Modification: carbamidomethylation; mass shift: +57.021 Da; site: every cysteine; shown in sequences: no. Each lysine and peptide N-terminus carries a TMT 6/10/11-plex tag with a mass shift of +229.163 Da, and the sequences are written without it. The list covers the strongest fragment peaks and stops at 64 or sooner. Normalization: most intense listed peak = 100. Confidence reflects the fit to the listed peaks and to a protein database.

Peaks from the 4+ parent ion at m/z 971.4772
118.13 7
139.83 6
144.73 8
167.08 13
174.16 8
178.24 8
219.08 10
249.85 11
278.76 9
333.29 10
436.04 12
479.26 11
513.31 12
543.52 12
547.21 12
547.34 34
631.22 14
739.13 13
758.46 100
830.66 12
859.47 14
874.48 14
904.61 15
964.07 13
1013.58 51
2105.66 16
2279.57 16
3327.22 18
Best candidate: IGFPETTEEELEEIASENSDCIFPSAPDVKA
Reliability: tentative
Also possible: nothing close
Observed mass: 3881.880 Da
Peak assignments:
- 758.46: y5
- 1013.58: y8
- 547.34: b3
- 874.48: b6

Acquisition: Species sampled: Homo sapiens. Sample details: strain: hiPSC-derived retinal pigment epithelium (from IMR-90 fibroblast iPSCs); material: cells. Proteins were subjected to digestion with trypsin. The mass spectrometer was Q Exactive. These are deconvoluted peaks, so an ion of higher charge, the precursor included, can appear at its 1+ m/z.